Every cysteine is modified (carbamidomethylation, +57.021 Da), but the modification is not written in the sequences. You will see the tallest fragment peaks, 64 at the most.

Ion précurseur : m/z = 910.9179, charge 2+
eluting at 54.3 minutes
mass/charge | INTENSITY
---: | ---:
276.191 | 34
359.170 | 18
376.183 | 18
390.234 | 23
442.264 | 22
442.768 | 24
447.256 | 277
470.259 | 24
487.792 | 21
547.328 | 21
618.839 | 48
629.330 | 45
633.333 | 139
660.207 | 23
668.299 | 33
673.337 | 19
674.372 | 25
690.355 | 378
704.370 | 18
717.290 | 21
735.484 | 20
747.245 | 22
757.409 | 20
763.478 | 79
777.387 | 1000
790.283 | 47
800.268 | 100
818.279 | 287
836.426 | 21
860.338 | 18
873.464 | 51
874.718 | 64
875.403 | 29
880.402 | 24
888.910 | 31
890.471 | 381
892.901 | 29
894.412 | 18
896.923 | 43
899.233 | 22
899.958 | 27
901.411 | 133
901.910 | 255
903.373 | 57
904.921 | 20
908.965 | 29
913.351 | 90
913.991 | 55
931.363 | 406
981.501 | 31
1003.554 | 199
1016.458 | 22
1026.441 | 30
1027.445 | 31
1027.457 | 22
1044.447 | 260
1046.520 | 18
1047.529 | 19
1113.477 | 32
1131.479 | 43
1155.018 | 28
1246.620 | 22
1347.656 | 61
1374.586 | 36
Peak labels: -
Sequences that fit: no peptide assigned
Measured neutral mass: 1819.821 Da

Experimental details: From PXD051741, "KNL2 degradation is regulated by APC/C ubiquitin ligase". Species: Arabidopsis thaliana. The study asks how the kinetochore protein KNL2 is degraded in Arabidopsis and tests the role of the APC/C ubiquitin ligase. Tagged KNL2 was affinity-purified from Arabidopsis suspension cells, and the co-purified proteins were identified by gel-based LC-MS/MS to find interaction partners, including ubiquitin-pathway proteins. Recorded for this sample: extract: IgG bead affinity purification, in-gel tryptic digest. Protein digestion was performed with trypsin. Instrument of acquisition: maXis.